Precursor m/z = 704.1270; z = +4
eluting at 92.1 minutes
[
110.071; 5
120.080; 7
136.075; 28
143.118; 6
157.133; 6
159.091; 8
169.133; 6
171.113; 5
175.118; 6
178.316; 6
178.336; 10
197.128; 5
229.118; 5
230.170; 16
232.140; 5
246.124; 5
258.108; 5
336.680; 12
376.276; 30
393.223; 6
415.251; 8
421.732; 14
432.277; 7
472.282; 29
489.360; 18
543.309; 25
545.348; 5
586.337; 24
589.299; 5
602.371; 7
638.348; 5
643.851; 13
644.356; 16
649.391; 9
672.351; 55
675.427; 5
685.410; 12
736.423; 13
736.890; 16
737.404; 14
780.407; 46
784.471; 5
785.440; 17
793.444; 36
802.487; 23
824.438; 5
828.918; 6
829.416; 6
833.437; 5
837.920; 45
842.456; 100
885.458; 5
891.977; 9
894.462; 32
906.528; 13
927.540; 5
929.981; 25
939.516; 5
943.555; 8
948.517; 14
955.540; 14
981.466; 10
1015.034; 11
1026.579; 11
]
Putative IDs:
  [TMT6plex]-ANQELGLALDSWDLDFYTK[TMT6plex]R, near certain, 99%
PTMs: a TMT 6/10/11-plex tag on the N-terminus and a TMT 6/10/11-plex tag on K19
Theoretical neutral mass: 2812.4801 Da
Precursor mass error: -0.4 ppm
Matched intensity: 64%
Bond coverage: 14 of 19
Protein's organism: Homo sapiens
Measured neutral mass: 2812.479 Da
Order not fixed by the main ion series: A1-N2, L14-D15, F16-K19
Matched peaks:
imm(F)	120.080
imm(Y)	136.075
internal LG-CO	143.118
imm(W)	159.091
internal LG	171.113
y1	175.118
internal LD	229.118
whole tag	230.170
internal QE	258.108
b2	415.251
y5^2	472.282
b3	543.309
y7^2	586.337
y8^2	643.851
a4	644.356
b4	672.351
y9^2	736.890
y10^2	780.407
b5	785.440
y11-H2O^2	828.918
y11-H2O^2 isotope	829.416
y11^2	837.920
b6	842.456
y12-H2O^2	885.458
y12^2	894.462
y13^2	929.981
y5	943.555
b7	955.540
y15^2	1015.034
b8	1026.579

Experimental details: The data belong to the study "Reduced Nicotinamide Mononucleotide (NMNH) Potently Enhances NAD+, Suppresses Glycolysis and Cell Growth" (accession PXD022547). Sampled organism(s): Homo sapiens. Experimental condition: material: cultured cells. The protein sample was treated with trypsin for digestion. Precursors were fragmented using HCD; instrument: Orbitrap Fusion Lumos.